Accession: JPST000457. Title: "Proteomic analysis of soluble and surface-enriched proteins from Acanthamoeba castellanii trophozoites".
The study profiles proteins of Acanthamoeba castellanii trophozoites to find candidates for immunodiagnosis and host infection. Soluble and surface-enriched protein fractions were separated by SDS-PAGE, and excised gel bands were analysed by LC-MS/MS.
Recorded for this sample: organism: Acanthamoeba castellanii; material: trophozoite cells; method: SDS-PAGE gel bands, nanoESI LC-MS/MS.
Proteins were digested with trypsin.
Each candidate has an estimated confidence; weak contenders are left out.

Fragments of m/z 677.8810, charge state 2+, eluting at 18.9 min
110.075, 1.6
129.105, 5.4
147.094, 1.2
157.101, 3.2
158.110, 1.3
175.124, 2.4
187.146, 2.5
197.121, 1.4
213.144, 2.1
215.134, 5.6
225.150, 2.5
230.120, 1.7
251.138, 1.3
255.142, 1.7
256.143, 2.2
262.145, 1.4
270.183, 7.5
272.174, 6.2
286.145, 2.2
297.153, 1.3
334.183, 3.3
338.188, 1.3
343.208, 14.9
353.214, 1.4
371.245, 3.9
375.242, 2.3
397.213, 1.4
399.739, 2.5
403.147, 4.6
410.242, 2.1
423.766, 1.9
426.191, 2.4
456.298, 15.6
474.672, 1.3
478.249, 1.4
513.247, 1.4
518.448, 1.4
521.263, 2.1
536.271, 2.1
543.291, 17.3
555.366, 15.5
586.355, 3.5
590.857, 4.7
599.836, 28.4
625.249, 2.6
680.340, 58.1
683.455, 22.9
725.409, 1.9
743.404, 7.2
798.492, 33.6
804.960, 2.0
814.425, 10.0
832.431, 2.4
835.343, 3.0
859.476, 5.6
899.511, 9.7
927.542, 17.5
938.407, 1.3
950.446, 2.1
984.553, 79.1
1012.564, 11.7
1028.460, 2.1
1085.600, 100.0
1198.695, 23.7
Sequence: GVITGEN(+0.98)KVIAPR (prob. 99%)
Modified residues: deamidation on N7
Molecular formula: C59H103N17O19
Precursor mass error: -10.4 ppm
Matched intensity: 71%
Cleavages seen: 10 of 12
Ion assignments: y2 (272.17) | y3 (343.21) | y4 (456.30) | y5 (555.37) | y6 (683.46) | y7 (798.49) | y7(2+) (399.74) | y8 (927.54) | y9 (984.55) | y10 (1085.60) | y10(2+) (543.29) | y11 (1198.70) | y11(2+) (599.84) | b2 (157.10) | b3 (270.18) | b10 (1012.56) | y2-17 (255.14) | b4-18 (353.21) | b5-18 (410.24) | a2 (129.11) | internal TGEN(+0.98) (403.15)